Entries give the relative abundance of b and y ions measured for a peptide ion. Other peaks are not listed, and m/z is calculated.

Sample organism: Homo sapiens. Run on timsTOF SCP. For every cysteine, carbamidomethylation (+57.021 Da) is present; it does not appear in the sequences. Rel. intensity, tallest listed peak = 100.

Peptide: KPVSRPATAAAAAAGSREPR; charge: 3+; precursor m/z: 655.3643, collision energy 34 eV
BEGIN PEAKS
272.1717/68% (y2)
368.7269/91% (b7++)
561.3250/100% (b12++)
650.3419/11% (y14++)
665.4093/72% (b6)
698.8682/53% (y15++)
701.3689/47% (y6)
846.9606/74% (b18++)
END PEAKS

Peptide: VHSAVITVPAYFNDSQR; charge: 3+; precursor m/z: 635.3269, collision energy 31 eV
BEGIN PEAKS
304.1818/29% (b6++)
310.1433/39% (y5++)
383.6776/48% (y6++)
404.2398/3% (b8++)
465.2092/54% (y7++)
549.2542/100% (y9++)
607.3562/45% (b6)
708.4039/41% (b7)
807.4723/33% (b8)
929.4112/23% (y7)
975.5622/17% (b10)
1000.4483/10% (y8)
1097.5011/15% (y9)
END PEAKS

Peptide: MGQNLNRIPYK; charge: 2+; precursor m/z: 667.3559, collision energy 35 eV
BEGIN PEAKS
407.2289/85% (y3)
790.4570/53% (y6)
814.3988/100% (b7)
903.5411/96% (y7)
927.4829/60% (b8)
END PEAKS